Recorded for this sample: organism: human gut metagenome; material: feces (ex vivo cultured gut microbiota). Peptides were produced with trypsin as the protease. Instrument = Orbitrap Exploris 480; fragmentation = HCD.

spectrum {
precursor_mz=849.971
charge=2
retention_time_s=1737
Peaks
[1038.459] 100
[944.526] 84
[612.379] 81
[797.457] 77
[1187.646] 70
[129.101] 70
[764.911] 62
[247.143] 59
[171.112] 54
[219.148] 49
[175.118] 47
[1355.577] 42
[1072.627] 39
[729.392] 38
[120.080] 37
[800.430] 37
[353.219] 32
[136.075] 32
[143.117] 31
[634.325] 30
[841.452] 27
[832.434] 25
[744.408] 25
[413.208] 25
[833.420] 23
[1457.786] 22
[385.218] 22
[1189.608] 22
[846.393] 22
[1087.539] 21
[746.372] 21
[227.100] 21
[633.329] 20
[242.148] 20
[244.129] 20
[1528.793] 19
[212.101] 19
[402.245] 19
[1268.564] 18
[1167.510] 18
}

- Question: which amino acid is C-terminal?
  Arginine, symbol R.

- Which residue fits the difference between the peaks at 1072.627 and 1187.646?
  A difference of 115.019 is observed; it matches aspartate (D), residue mass 115.027.

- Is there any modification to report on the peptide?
  None.

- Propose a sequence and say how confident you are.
  VAAGGGVDKFGQPILNR
Certainty: confident, 99%

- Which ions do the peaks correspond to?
  120.080 is imm. F, 143.117 is a2, 171.112 is b2, 175.118 is y1, 242.148 is b3, 244.129 is internal DK, 385.218 is y3-NH3, 402.245 is y3, 413.208 is b6, 612.379 is y5, 729.392 is y14++, 764.911 is y15++, 797.457 is y7, 800.430 is y16++, 841.452 is prec-NH3++, 944.526 is y8, 1072.627 is y9, 1087.539 is b12, 1187.646 is y10, 1457.786 is y14

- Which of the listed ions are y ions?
  y1, y3, y5, y7, y8, y9, y10, y14, y15 and y16.

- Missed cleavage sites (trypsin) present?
  1 left uncut: after K9.

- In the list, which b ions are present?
  b2, b3, b6 and b12.

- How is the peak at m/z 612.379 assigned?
  m/z 612.379 is identified as y5, representing the last 5 residues (PILNR), charge 1+.